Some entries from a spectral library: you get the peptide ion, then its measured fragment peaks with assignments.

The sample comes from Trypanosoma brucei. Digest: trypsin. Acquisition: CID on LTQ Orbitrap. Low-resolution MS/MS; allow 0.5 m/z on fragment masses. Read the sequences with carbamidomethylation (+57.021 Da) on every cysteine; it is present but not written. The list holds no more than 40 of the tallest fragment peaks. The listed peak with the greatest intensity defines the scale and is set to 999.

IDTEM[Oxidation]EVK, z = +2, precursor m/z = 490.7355
183.3 26
229.0 54 b2
246.2 45 y2
343.7 15
376.8 19
380.3 17
421.7 18
423.1 17
425.0 18
434.2 21 y7 2+
437.5 30
438.4 25
439.3 19
441.1 18
442.0 19
446.5 22
454.2 40
455.2 32
456.2 22
458.3 18
458.9 68
464.0 36
469.2 39
472.7 165
473.4 85
479.0 36
479.9 19
481.9 999 parent-H2O 2+
522.2 24 y4
651.4 26 y5
735.3 24
737.9 17
752.3 309 y6
753.4 103 y6 13C
816.3 58 b7-H2O
817.4 22 b7-H2O 13C
834.5 45 b7
849.5 26 y7-H2O
867.5 66 y7
868.3 38 y7 13C
Reliability: 0.99

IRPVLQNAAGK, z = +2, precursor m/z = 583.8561
204.2 370 y2
253.1 377 b2-NH3
270.3 360 b2
303.2 322
446.6 232
452.0 152
460.4 176 y5
469.0 255
470.0 197
504.4 162
505.0 172
512.3 152
513.1 353
521.4 187
523.3 226
526.9 319
537.9 308
559.1 166
560.9 308
562.0 251
565.5 754
566.3 640
567.1 619
574.6 999 parent-H2O 2+
575.5 532
576.1 239
660.2 195
663.4 200
701.8 158
755.4 159
821.6 225 b7
864.8 214
892.6 725 b8
897.6 808 y9
898.6 396 y9 13C
963.7 493 b9
964.7 165 b9 13C
1020.6 414 b10
1021.8 340 b10 13C
1038.9 250
Reliability: 0.99

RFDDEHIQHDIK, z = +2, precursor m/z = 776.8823
419.3 64 b3
477.3 30
512.3 41 y4
534.3 310 b4
535.3 60 b4 13C
589.8 43
638.7 61
640.4 33 y5
647.5 999 b10 2+
663.2 54 b5
689.9 59 y11-H2O 2+
695.1 104 b11-H2O 2+
704.1 552 b11 2+
712.9 143
713.5 38
743.5 51
744.6 48
745.4 34
746.0 37
750.9 33
753.4 31 y6
759.1 220
759.8 61
767.8 63 parent-H2O 2+
873.3 29
885.4 41 a7
913.3 132 b7
914.4 60 b7 13C
1001.4 108
1002.4 32
1019.5 211 y8
1020.3 36 y8 13C
1041.4 155 b8
1042.5 58 b8 13C
1134.6 57 y9
1135.6 43 y9 13C
1178.5 64 b9
1276.8 32
1293.6 171 b10
1294.6 92 b10 13C
Reliability: 0.99